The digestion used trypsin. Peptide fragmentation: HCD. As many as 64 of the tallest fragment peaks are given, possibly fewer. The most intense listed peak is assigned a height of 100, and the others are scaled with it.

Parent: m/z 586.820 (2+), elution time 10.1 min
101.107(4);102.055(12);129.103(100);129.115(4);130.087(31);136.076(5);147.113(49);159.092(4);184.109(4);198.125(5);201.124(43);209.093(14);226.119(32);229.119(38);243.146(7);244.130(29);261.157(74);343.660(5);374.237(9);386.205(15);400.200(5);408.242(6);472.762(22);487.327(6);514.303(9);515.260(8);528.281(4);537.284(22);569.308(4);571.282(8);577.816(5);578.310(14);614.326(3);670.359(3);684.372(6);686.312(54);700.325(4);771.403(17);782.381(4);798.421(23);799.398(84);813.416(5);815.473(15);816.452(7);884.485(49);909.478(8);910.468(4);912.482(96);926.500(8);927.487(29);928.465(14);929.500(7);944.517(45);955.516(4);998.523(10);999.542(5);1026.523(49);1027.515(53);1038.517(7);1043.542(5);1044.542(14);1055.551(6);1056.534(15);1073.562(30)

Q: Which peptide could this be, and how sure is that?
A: VEEGRDIINK (prob. 99%)

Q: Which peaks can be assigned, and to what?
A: 147.113 y1, 261.157 y2, 374.237 y3, 487.327 y4, 815.473 y7, 408.242 y7^2, 944.517 y8, 472.762 y8^2, 1073.562 y9, 537.284 y9^2, 229.119 b2, 571.282 b5, 686.312 b6, 343.660 b6^2, 799.398 b7, 400.200 b7^2, 912.482 b8, 1026.523 b9, 129.103 y1-H2O, 130.087 y1-NH3, 243.146 y2-H2O, 244.130 y2-NH3, 926.500 y8-H2O, 927.487 y8-NH3, 1055.551 y9-H2O, 1056.534 y9-NH3, 528.281 y9-H2O^2, 201.124 a2, 771.403 a7, 884.485 a8, 998.523 a9, 577.816 precursor-H2O^2, 578.310 precursor-NH3^2, 101.107 immonium K, 102.055 immonium E, 129.115 immonium R